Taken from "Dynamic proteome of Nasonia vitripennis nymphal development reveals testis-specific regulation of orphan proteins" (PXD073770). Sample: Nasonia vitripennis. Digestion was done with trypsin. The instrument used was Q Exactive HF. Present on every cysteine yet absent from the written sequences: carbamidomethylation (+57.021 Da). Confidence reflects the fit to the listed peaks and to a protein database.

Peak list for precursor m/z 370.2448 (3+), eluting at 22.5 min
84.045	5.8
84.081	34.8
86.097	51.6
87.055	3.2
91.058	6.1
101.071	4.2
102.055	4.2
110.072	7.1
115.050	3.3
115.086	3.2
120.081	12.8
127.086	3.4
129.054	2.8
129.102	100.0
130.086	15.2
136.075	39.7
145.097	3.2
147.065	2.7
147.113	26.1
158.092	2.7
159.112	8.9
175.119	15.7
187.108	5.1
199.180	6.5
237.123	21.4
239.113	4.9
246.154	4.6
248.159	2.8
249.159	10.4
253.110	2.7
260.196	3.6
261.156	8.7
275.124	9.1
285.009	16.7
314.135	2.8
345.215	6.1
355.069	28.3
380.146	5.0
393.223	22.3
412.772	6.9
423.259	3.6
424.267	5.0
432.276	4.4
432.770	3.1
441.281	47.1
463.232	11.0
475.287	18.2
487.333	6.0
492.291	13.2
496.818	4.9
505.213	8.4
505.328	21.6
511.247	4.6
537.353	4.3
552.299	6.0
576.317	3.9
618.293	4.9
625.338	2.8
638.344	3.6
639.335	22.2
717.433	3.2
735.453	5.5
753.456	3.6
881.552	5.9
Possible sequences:
- VKGPIRIPTK (almost certain, 99%)
Error: -0.2 ppm; Share of listed intensity explained: 45%; Cleavages seen: 6 of 9; Taxon: Nasonia vitripennis; Observed mass: 1107.713 Da; Residues the ladder does not order: P4-I7
Interpreted peaks: 84.081 Imm-K-NH3 | 86.097 Imm-L/I | 129.102 y1-H2O+ | 130.086 y1-NH3+ | 147.113 y1+ | 248.159 y2+ | 345.215 y3+ | 412.772 y7++ | 424.267 internal GPIR | 432.276 y8-H2O++ | 432.770 y8-NH3++ | 441.281 y8++ | 496.818 y9-NH3++ | 505.328 y9++ | 881.552 y8+